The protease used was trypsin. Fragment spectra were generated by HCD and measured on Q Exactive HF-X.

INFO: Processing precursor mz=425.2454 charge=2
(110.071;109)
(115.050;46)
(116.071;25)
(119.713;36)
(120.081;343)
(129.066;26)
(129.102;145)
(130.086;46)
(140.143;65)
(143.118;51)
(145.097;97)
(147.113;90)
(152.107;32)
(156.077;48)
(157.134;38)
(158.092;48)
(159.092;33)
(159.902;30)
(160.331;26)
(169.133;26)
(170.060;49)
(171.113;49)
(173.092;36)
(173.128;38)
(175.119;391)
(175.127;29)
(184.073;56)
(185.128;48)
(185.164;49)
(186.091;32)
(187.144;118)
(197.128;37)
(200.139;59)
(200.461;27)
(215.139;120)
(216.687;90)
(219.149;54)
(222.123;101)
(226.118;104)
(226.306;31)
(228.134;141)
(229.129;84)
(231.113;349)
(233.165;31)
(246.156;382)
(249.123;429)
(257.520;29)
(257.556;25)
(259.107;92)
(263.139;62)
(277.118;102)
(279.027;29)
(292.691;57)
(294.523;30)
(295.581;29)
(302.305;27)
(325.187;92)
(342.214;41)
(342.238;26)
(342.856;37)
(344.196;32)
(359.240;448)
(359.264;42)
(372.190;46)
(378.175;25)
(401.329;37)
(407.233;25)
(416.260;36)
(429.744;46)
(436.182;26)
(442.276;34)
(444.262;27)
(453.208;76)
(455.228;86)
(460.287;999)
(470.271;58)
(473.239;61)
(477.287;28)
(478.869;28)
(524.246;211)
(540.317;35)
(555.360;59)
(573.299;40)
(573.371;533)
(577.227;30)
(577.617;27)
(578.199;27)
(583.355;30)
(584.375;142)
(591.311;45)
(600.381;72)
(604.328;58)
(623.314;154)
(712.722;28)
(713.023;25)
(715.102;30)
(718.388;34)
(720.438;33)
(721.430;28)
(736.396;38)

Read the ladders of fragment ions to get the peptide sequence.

The precursor ion (m/z 425.2454, charge 2+) has a neutral mass of 848.476 Da.

y ions read from the C-terminal end; the starting point is water plus a proton (19.018):
y1 175.119: +156.101 = R
y2 246.156: +71.037 = A
y3 359.240: +113.084 = L/I
y4 460.287: +101.047 = T
y5 573.371: +113.084 = L/I
y6 720.438: +147.067 = F
From the final y ion to the whole peptide (MH+): 129.05 = E

Stepping through the b ions from the N-terminus, beginning from a proton (1.007):
b2 277.118: +276.111 = possibly E + F
b(n) 604.328: +327.210 = an unassigned stretch
From: last b ion; to: whole peptide (MH+ - H2O); difference: 227.14 = possibly A + R, or K + V, or L/I + N, or Q + V

Match = EFLTIAR, mass (calc.) = 848.476 Da. Telling L from I takes more than these masses.

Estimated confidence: secure
Interpreted peaks:
ion	m/z
y1	175.119
y2	246.156
y3	359.240
y4	460.287
y5	573.371
y6	720.438
b2	277.118
b5	604.328
y1-NH3	158.092
y2-NH3	229.129
y3-NH3	342.214
y4-H2O	442.276
y5-H2O	555.360
b2-H2O	259.107
b3-H2O	372.190
b4-H2O	473.239
a2	249.123
int IA-CO	157.134
int IA	185.128
int LT-CO	187.144
int LT-H2O	197.128
int LT	215.139
F immonium	120.081